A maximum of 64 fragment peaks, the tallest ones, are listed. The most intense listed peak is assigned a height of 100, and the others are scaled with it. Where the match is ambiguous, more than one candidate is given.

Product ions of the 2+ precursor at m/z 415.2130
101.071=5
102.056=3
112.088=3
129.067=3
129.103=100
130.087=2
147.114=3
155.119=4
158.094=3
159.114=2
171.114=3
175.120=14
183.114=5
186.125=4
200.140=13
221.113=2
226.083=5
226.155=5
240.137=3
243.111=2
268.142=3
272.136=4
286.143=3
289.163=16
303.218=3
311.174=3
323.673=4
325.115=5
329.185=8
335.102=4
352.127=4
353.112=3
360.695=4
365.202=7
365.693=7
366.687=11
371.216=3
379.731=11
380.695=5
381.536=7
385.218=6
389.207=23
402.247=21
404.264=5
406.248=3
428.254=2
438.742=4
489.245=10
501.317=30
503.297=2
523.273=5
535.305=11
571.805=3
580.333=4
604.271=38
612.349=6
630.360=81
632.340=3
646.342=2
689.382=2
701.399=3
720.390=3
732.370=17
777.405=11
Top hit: PKDAENR, firm
Modified residues: none
Elemental formula: C33H56N12O13
Monoisotopic mass: 828.4090 Da
Error: +3.0 ppm
Explained intensity: 21%
Cleavages seen: 5 of 6
Protein: Dihydropteroate synthase, DHPS (DEACI_1300, A0A8S0XC08)
Species: Acididesulfobacillus acetoxydans
Specificity: one end was not made by the enzyme
Explained peaks: immonium E at 102.056, immonium R-17 at 112.088, y1-17 at 158.094, y1 at 175.120, b2 at 226.155, y2-17 at 272.136, y2 at 289.163, y6^2+ at 366.687, y4 at 489.245, y5 at 604.271, y6 at 732.370

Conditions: Sample source (organism): Acididesulfobacillus acetoxydans. The sample: strain: DSM 29876; material: cells; medium: anoxic basal medium with glycerol and yeast extract; time: mid-exponential phase; treatment: sulfate as electron acceptor (20 mM sulfate). Proteolytic enzyme: trypsin. The instrument in this experiment was Orbitrap Exploris 480; ions were fragmented by HCD.